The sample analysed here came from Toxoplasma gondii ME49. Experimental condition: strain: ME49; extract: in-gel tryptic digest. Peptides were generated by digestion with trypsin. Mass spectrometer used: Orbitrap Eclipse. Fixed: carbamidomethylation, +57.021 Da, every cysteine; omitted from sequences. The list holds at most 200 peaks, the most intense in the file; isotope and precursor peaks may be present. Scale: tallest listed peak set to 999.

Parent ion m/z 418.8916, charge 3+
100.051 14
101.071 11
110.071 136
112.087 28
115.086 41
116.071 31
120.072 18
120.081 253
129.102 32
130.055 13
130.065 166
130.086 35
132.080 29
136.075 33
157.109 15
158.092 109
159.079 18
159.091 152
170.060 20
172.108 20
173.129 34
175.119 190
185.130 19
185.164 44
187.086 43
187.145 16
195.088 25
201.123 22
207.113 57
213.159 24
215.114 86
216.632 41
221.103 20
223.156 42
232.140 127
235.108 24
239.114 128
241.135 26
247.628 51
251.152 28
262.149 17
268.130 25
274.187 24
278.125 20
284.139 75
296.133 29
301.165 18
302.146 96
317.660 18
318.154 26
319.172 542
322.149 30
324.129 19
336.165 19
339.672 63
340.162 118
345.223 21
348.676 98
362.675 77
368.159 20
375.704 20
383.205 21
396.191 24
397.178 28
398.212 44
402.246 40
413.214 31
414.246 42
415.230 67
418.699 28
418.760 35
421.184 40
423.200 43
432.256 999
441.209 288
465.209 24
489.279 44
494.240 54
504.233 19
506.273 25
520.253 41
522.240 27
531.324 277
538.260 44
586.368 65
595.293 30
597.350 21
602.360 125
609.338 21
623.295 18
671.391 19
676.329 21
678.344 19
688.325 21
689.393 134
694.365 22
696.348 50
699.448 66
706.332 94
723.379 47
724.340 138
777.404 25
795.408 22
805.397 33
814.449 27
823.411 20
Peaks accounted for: 110.071 [H immonium], 112.087 [R-NH3 immonium], 157.109 [y1-H2O], 158.092 [y1-NH3], 159.091 [W immonium], 173.129 [int LS-CO], 175.119 [y1], 185.164 [int VL-CO], 201.123 [int LS], 213.159 [int VL], 215.114 [y2-NH3], 216.632 [y4^2], 221.103 [int TH-H2O], 232.140 [y2], 239.114 [int TH], 284.139 [int PW], 301.165 [y3-H2O], 302.146 [y3-NH3], 318.154 [int HTP-H2O], 319.172 [y3], 322.149 [b3-H2O], 336.165 [int HTP], 340.162 [b3], 362.675 [b6^2], 383.205 [int PWV], 413.214 [p-NH3^3], 414.246 [y4-H2O], 415.230 [y4-NH3], 423.200 [b4-H2O], 432.256 [y4], 441.209 [b4], 520.253 [b5-H2O], 531.324 [y5], 538.260 [b5], 696.348 [a6], 706.332 [b6-H2O], 724.340 [b6], 805.397 [b7-H2O], 814.449 [y7], 823.411 [b7]
Candidate: TTHTPWVLSGR, 99%
Intensity explained: 63%
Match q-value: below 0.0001
Species: Toxoplasma gondii